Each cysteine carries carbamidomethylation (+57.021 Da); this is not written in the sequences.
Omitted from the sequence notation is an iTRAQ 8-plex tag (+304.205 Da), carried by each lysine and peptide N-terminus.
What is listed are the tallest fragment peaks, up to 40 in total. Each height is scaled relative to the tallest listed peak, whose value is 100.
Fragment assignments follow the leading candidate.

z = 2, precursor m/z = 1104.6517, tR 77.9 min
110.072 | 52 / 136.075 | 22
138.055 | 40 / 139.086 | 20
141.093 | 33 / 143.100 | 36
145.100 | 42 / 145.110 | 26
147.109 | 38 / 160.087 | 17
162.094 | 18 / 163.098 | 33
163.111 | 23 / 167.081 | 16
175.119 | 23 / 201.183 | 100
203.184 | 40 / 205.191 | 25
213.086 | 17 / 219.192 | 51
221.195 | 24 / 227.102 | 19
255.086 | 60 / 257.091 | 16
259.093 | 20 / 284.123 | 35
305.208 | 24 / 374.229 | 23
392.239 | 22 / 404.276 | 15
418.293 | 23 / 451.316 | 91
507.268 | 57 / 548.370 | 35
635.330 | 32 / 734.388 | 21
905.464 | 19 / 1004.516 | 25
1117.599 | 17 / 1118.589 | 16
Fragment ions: y1 451.316; b1 392.239; b2 507.268; b3 635.330; b4 734.388; b6 905.464; b7 1004.516; b8 1117.599; cleaved tag 305.208
Best candidate: SDQVNGVLVLSLLDK
Match confidence: 99%
Alternative assignments: nothing close
PTMs: only the fixed ones | Calculated mass: 2207.2987 Da | Explained intensity: 24% | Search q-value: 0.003 | Order taken from the database: N5-G6, V9-D14

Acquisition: The sample comes from Homo sapiens. Experimental condition: material: uterosacral ligament connective tissue. The proteins were cleaved with trypsin. Spectra were acquired on Q Exactive.